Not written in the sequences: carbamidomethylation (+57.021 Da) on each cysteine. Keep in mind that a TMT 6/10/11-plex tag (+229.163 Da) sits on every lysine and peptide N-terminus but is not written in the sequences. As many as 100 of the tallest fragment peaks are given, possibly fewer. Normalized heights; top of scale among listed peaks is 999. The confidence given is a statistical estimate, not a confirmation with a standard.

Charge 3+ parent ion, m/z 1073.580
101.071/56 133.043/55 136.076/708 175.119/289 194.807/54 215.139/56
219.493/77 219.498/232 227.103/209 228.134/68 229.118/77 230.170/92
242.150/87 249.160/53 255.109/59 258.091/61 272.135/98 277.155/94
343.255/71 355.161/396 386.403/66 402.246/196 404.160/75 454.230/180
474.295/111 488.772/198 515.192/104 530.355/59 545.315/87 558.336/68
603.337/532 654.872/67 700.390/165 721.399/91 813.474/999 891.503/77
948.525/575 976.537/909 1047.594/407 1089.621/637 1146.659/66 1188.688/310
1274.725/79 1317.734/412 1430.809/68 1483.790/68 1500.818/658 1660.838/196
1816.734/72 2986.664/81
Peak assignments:
- b5, 813.47
- b6, 976.54
- immonium Y, 136.08
- y14, 1500.82
- b7, 1089.62
- y9, 948.53
- b3, 603.34
- b9, 1317.73
- y10, 1047.59
- int(PEQ), 355.16
- b8, 1188.69
- y1, 175.12
- int(EP), 227.10
- y15, 1660.84
- y3, 402.25
- int(PEQV), 454.23
- b4, 700.39
- b2, 474.30
- int(QCPE), 515.19
- y2-NH3, 272.14
- int(IY), 277.16
- whole tag, 230.17
- y6, 721.40
- int(IQ), 242.15
- y12, 1274.73
- int(VE), 229.12
- y8, 891.50
- b1, 343.26
- int(QV), 228.13
- y5, 558.34
- b10, 1430.81
- y14-NH3, 1483.79
- y11, 1146.66
- int(CP), 258.09
- immonium Q, 101.07
- immonium C(cam), 133.04
- int(IY-CO), 249.16
Shortlist:
1. LMEPIYLVEIQCPEQVVGGIYGVLNR (confident, 99%)
Mods: only the fixed ones
Molecular formula: C143[13C]4H237N34[15N]O41S2
Calculated mass: 3217.7082 Da
Backbone bonds with an ion: 21 of 25
Source protein: Elongation factor 2 (EEF2, P13639)
Protein positions: 740-765
Taxon: Homo sapiens
Precursor neutral mass: 3217.718 Da
Order taken from the database: P13-E14, G19-I20, G22-V23, L24-N25

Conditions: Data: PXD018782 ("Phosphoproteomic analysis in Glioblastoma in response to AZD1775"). organism=Homo sapiens. The protease here was trypsin. The fragments were produced by HCD.